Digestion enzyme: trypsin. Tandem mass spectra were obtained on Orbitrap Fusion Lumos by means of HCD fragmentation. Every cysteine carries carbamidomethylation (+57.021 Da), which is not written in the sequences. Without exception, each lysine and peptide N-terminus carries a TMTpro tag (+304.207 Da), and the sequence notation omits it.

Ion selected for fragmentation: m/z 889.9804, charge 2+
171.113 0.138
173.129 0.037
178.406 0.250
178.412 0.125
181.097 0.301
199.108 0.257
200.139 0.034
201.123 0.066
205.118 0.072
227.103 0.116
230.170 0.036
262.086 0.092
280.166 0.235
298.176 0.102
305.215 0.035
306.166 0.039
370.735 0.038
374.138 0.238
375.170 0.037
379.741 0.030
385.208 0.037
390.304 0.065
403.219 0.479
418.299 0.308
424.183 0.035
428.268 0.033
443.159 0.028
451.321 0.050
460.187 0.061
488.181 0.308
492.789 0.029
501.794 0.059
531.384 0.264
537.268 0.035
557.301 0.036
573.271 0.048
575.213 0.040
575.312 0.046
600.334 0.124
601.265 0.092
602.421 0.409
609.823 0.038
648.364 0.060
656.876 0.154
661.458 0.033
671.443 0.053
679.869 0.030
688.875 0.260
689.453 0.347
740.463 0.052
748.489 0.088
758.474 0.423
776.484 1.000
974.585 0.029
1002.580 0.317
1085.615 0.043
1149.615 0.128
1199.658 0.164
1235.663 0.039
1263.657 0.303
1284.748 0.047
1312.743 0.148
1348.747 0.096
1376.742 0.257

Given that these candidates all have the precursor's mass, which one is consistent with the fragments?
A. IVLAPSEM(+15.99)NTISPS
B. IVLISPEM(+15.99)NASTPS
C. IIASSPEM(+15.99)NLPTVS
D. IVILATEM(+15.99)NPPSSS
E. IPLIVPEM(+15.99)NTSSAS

Candidate C. Matched b and y ion counts: 3 for A, 1 for B, 12 for C, 1 for D and 1 for E.

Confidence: confident, 99%
Annotation:
* 171.113 = internal PT-28
* 173.129 = internal TV-28
* 181.097 = internal PT-18
* 199.108 = internal PT
* 201.123 = internal TV
* 205.118 = y2
* 227.103 = internal PE
* 262.086 = internal M(+15.99)N
* 280.166 = internal PTV-18
* 298.176 = internal PTV
* 305.215 = cleaved tag
* 306.166 = y3
* 374.138 = internal PEM(+15.99)
* 375.170 = internal M(+15.99)NL
* 385.208 = y4-18
* 390.304 = a1
* 403.219 = y4
* 418.299 = b1
* 488.181 = internal PEM(+15.99)N
* 531.384 = b2
* 601.265 = internal PEM(+15.99)NL
* 602.421 = b3
* 661.458 = a4
* 671.443 = b4-18
* 689.453 = b4
* 748.489 = a5
* 758.474 = b5-18
* 776.484 = b5
* 974.585 = a7
* 1002.580 = b7
* 1085.615 = b8-64
* 1149.615 = b8
* 1199.658 = b9-64
* 1235.663 = a9
* 1263.657 = b9
* 1312.743 = b10-64
* 1348.747 = a10
* 1376.742 = b10